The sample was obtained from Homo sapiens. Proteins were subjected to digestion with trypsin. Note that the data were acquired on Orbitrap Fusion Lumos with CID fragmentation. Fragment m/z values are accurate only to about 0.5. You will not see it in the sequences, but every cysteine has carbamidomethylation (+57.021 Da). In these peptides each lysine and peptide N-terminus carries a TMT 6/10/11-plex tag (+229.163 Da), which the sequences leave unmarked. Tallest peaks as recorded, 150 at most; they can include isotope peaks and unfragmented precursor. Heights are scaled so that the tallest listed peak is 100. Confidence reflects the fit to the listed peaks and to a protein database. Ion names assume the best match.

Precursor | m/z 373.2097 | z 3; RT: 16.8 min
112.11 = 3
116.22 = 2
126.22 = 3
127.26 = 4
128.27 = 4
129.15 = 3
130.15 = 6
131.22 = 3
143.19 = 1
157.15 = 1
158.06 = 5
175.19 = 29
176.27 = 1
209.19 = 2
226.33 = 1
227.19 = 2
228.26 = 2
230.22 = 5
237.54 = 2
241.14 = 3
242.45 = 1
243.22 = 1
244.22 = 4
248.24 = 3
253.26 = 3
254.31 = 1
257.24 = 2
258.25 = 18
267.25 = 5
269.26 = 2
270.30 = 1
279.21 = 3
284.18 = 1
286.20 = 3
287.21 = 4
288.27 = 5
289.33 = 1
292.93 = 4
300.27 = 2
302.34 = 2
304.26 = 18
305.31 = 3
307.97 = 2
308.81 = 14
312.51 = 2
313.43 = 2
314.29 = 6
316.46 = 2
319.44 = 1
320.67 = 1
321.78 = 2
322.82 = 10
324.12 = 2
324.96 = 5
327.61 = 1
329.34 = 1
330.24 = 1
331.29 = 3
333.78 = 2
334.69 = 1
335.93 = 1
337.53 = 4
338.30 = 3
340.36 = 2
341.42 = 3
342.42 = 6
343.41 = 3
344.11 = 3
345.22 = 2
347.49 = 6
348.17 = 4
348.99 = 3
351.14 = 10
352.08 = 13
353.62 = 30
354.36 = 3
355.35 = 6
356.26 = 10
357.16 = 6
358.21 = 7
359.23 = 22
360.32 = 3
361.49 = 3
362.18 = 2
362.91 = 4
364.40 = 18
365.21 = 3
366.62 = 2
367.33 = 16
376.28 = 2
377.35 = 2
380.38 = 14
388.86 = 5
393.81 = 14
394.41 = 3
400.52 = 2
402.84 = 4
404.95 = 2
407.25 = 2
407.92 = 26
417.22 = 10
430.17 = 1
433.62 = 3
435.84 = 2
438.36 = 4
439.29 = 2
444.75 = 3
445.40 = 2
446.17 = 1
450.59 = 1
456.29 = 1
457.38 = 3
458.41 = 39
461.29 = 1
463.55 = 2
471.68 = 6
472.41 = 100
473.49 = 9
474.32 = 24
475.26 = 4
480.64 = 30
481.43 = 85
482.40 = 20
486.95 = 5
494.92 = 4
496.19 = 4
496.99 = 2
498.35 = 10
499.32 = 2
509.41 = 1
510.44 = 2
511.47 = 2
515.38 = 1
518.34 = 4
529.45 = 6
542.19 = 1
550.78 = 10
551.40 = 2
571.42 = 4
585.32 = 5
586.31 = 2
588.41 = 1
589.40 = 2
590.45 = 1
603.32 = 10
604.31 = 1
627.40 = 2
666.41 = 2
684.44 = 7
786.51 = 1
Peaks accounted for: y1 at 175.19; y2 at 304.26; y3 at 417.22; y4 at 474.32; y5 at 603.32; y6^2+ at 380.38; b1 at 359.23; b2^2+ at 258.25; b3^2+ at 322.82; b4^2+ at 351.14; b5^2+ at 407.92; b6^2+ at 472.41; y2-H2O at 286.20; b2-NH3 at 498.35; a1 at 331.29; p-H2O^3+ at 367.33; b1 M+1 at 360.32; y4 M+1 at 475.26; b2-NH3 M+1 at 499.32; y5 M+1 at 604.31
Proposed sequence: EREGLER
Confidence: 0.98
PTMs: only the fixed ones
Theoretical neutral mass: 1116.6090 Da
Bonds covered: 6 of 6
Order taken from the database: none